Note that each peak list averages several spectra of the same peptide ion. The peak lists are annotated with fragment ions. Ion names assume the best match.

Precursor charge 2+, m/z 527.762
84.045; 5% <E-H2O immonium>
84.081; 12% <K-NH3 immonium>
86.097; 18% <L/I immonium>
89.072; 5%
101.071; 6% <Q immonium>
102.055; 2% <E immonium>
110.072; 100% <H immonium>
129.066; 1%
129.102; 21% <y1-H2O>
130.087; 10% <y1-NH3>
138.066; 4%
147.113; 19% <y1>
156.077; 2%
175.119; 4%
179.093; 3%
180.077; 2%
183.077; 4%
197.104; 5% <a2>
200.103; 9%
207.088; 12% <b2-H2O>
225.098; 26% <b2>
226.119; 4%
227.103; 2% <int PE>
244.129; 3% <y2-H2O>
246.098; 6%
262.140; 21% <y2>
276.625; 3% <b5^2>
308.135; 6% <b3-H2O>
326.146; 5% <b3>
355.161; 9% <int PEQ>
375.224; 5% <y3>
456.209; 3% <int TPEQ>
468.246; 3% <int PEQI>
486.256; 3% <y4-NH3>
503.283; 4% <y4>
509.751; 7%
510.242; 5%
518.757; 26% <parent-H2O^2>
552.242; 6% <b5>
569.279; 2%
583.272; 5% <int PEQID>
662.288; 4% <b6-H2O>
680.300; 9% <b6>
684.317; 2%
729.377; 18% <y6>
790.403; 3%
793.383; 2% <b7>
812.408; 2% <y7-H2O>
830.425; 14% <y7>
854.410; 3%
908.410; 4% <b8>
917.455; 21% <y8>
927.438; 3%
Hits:
#1 HSTPEQIDK | 99%
Formula: C44H71N13O17 | Matched intensity: 85% | Protein match: Protease 4 (sppA, P08395) | Position in protein: 497-505 | Species: Escherichia coli | Residues whose order the peaks leave open: P4-E5

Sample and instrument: Organism(s): Escherichia coli. Fragmentation = HCD.